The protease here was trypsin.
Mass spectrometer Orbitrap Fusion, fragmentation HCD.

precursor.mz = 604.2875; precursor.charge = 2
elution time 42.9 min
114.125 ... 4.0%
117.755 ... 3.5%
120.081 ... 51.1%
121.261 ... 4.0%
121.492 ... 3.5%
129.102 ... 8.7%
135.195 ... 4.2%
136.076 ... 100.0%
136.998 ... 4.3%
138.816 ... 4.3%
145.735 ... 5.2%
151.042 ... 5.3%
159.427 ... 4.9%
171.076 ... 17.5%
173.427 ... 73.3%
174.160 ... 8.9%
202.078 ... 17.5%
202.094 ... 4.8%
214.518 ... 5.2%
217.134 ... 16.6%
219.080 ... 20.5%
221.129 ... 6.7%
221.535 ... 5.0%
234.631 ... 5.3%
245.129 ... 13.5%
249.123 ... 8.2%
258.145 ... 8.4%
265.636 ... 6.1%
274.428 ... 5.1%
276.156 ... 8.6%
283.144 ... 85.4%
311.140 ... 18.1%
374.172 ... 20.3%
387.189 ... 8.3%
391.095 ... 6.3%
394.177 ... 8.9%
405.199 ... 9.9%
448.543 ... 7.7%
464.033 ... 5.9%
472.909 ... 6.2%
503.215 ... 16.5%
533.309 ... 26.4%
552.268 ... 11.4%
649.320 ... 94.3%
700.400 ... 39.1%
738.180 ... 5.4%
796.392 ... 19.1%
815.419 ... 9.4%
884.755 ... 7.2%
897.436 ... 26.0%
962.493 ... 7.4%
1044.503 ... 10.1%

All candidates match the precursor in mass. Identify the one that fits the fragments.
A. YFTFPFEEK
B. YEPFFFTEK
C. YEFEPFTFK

A, which is YFTFPFEEK.

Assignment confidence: high, 99%
Annotated peaks:
120.081,imm(F)
129.102,y1-H2O
136.076,imm(Y)
217.134,FP-CO internal
221.129,FT-CO internal
245.129,FP internal
249.123,FT internal
258.145,y2-H2O
276.156,y2
283.144,a2
311.140,b2
374.172,PFE internal
387.189,y3-H2O
394.177,b3-H2O
405.199,y3
503.215,PFEE internal
552.268,y4
649.320,y5
796.392,y6
897.436,y7
1044.503,y8